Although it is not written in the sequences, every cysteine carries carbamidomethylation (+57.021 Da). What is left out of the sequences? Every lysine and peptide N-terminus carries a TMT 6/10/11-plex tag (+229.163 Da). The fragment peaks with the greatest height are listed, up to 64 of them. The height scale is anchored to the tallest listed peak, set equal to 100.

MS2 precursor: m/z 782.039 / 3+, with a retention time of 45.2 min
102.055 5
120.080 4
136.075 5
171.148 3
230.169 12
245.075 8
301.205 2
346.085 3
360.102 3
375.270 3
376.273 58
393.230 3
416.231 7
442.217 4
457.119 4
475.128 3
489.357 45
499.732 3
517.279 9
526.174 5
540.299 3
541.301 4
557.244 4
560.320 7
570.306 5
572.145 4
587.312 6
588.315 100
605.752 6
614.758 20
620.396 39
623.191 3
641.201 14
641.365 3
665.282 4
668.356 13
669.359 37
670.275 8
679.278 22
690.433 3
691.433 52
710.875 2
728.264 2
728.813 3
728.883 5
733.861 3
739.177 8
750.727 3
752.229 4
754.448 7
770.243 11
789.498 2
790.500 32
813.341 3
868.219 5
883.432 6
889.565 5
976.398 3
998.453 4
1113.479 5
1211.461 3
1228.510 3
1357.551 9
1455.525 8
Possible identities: {"ADTAPS(ph)EDDDEVVAMIK": 0.99}
Protein match: NFU1 iron-sulfur cluster scaffold homolog, mitochondrial isoform X1 (nfu1, A0AC58G6J7)
Location: 168-184
Protein's organism: Danio rerio
Neutral mass: 2343.095 Da
Order taken from the database: P5-D9, D10-E11
Identified fragments: imm. E = 102.055, tag ion = 230.169, ED internal = 245.075, b_1 = 301.205, DDD internal = 346.085, EDD internal = 360.102, y_1 = 376.273, b_2 = 416.231, EDDD internal = 475.128, y_2 = 489.357, b_3 = 517.279, a_4 = 560.320, b_4-H2O = 570.306, b_4 = 588.315, y_3 = 620.396, y_4 = 691.433, PS(ph)EDDD internal = 739.177, y_5 = 790.500, b_7-H3PO4 = 883.432, y_6 = 889.565, b_8-H3PO4 = 998.453, b_9-H3PO4 = 1113.479, b_9 = 1211.461, b_10-H3PO4 = 1228.510, b_11-H3PO4 = 1357.551, b_11 = 1455.525

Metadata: Species: Danio rerio. Experimental condition: material: liver; extract: IMAC phosphopeptide enrichment; tmt mix: wild type and elovl6 knockout livers. The enzyme used for digestion was trypsin. Tandem mass spectra were obtained on Q Exactive Plus by means of HCD fragmentation.